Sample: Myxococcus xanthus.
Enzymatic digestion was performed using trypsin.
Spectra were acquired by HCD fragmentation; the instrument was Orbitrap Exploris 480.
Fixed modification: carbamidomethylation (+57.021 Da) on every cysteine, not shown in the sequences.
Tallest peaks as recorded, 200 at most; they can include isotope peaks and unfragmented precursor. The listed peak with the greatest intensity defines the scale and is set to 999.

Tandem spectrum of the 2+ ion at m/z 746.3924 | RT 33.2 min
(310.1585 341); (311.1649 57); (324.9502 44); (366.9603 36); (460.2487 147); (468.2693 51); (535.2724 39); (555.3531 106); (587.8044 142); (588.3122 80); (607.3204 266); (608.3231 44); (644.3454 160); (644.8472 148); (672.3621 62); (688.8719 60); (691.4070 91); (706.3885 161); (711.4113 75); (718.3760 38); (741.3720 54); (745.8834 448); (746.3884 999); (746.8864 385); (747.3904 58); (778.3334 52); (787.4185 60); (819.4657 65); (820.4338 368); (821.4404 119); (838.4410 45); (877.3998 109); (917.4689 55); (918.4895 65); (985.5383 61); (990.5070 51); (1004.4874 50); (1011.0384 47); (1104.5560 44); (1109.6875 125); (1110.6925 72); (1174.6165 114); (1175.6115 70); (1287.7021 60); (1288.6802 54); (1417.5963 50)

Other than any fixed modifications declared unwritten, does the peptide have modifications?
Yes, the peptide has biotinylation on K4.

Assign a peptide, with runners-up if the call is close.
{"GFLK(+226.08)NVFGGGAAK": 0.90}

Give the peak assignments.
746.3884 = p(2+) | 746.8864 = p(2+) 13C | 820.4338 = y9 | 607.3204 = y7 | 706.3885 = y8 | 644.3454 = y11(2+) | 644.8472 = y11(2+) 13C | 460.2487 = y6 | 587.8044 = y10(2+) | 821.4404 = y9 13C | 1174.6165 = y10 | 1175.6115 = y10 13C | 672.3621 = b4 | 1287.7021 = y11 | 747.3904 = p(2+) 13C2 | 608.3231 = y7 13C

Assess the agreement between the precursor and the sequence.
Referenced to the computed m/z of 746.3925, the error is -0.1 ppm.

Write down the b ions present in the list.
b4.

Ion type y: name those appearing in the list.
y6, y7, y8, y9, y10 and y11.